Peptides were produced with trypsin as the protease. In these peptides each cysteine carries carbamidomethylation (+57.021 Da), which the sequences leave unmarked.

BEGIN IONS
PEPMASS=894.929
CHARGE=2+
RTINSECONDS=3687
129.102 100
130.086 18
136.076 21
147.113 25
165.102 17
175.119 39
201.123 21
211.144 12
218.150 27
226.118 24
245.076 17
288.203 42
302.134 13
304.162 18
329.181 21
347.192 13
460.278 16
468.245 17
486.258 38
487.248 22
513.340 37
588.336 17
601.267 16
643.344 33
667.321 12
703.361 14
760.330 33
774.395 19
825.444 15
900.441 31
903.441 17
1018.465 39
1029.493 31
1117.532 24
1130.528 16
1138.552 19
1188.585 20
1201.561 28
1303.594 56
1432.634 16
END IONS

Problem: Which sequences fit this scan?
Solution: LDKEN(deam)AVDEADQLEAK
Probability: 98%

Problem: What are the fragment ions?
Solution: 129.102: y1-H2O, 130.086: y1-NH3, 147.113: y1, 201.123: a2, 218.150: y2, 245.076: internal-EN(deam), 329.181: y3-H2O, 347.192: y3, 460.278: y4, 468.245: b4-H2O, 486.258: b4, 588.336: y5, 601.267: b11++, 703.361: y6, 774.395: y7, 903.441: y8, 1018.465: y9, 1117.532: y10, 1188.585: y11, 1303.594: y12, 1432.634: y13